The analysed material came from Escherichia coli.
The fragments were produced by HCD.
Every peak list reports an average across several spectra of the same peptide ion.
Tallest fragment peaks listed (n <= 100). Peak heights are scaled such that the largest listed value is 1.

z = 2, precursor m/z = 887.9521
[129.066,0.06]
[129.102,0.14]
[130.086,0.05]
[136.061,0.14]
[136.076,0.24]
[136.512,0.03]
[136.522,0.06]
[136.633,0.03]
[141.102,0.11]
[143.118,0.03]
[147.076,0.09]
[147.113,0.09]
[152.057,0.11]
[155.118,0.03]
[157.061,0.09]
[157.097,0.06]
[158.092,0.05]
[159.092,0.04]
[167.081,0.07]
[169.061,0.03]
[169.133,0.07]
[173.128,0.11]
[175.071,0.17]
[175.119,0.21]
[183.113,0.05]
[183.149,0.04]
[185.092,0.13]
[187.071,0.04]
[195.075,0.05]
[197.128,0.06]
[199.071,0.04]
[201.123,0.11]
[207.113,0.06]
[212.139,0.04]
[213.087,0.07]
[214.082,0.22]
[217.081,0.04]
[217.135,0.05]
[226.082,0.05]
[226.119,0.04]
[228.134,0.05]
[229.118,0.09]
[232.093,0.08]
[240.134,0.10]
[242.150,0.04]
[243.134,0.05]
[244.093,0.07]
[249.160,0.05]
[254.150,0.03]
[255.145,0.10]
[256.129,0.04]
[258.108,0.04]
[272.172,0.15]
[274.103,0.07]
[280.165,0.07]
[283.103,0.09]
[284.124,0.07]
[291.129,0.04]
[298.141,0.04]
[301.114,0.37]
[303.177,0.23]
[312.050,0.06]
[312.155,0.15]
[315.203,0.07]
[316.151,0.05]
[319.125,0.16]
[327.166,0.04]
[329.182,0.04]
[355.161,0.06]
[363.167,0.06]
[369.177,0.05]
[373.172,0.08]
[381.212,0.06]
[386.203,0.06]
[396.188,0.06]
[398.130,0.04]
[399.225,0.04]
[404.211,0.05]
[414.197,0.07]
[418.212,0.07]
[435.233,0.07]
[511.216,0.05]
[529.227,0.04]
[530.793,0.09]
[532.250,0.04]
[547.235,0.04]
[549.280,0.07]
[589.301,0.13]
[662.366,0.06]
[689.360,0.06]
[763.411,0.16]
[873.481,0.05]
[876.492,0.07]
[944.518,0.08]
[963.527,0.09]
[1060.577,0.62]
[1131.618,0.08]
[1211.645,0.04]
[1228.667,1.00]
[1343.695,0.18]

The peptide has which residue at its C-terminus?
R = arginine.

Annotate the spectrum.
175.119 = y1 +R | 272.172 = y2 +P | 435.233 = y3 +Y | 549.280 = y4 +N | 662.366 = y5 +L | 763.411 = y6 +T | 876.492 = y7 +I | 963.527 = y8 +S | 1060.577 = y9 +P | 530.793 = y9 2+ | 1131.618 = y10 +A | 1228.667 = y11 +P | 1343.695 = y12 +D | 175.071 = b2 +SS | 232.093 = b3 +G | 319.125 = b4 +S | 547.235 = b6 +ID | 158.092 = y1-NH3 | 255.145 = y2-NH3 | 418.212 = y3-NH3 | 532.250 = y4-NH3 | 1211.645 = y11-NH3 | 157.061 = b2-H2O | 214.082 = b3-H2O | 301.114 = b4-H2O | 414.197 = b5-H2O | 529.227 = b6-H2O | 147.076 = a2 | 291.129 = a4 | 157.097 = int(PS-CO) | 167.081 = int(PS-H2O) | 173.128 = int(SI-CO) | 183.113 = int(SI-H2O) | 185.092 = int(PS) | 201.123 = int(SI) | 213.087 = int(DP) | 228.134 = int(LN) | 229.118 = int(ID) | 256.129 = int(APS) | 284.124 = int(DPA) | 298.141 = int(SID-H2O) | 316.151 = int(SID) | 329.182 = int(TLN) | 373.172 = int(GSID) | 399.225 = int(PSIT) | 136.076 = imm Y

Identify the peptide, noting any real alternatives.
SSGSIDPAPSITLNYPR (99%)